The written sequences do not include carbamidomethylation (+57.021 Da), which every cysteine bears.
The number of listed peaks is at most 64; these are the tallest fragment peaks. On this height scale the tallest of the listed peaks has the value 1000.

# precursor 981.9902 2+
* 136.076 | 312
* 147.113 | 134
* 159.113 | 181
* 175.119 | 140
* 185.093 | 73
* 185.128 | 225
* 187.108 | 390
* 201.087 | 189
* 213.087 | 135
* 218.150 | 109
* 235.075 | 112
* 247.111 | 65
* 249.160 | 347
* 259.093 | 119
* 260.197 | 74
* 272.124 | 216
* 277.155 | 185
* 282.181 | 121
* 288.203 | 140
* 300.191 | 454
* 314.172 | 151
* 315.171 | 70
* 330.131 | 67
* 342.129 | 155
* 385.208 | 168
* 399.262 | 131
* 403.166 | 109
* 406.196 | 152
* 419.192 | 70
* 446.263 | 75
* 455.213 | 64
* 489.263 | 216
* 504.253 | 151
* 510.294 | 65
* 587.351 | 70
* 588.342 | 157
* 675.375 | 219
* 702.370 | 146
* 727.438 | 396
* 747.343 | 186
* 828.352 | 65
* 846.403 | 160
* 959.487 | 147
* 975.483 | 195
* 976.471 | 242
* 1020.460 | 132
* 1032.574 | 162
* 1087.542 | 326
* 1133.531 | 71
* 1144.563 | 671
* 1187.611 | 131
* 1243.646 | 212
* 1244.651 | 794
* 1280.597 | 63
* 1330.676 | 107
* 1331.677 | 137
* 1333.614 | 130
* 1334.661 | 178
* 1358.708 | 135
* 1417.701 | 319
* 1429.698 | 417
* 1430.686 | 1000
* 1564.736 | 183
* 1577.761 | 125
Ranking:
* SVLVM(+15.99)SSVGPWESVGGDIK	0.90
Mods: oxidation on M5; Elemental formula: C86H139N21O29S; Monoisotopic mass: 1961.9768 Da; Mass error: -5.6 ppm; Bonds covered: 13 of 18; Organism: Phaeocystis antarctica; Order not fixed by the main ion series: S1-V2, P10-E12, G15-D17
Ions assigned:
- 147.113: y1
- 159.113: a2
- 187.108: b2
- 260.197: y2
- 282.181: b3-H2O
- 300.191: b3
- 399.262: b4
- 489.263: y5
- 588.342: y6
- 675.375: y7
- 1087.542: y10
- 1144.563: y11
- 1243.646: y12
- 1330.676: y13
- 1331.677: y13 isotope
- 1417.701: y14
- 1564.736: y15

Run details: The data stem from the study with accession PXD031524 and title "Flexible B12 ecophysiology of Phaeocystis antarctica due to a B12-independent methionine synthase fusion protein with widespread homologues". Sample source (organism): Phaeocystis antarctica. The protease used was trypsin. Measured on Q Exactive.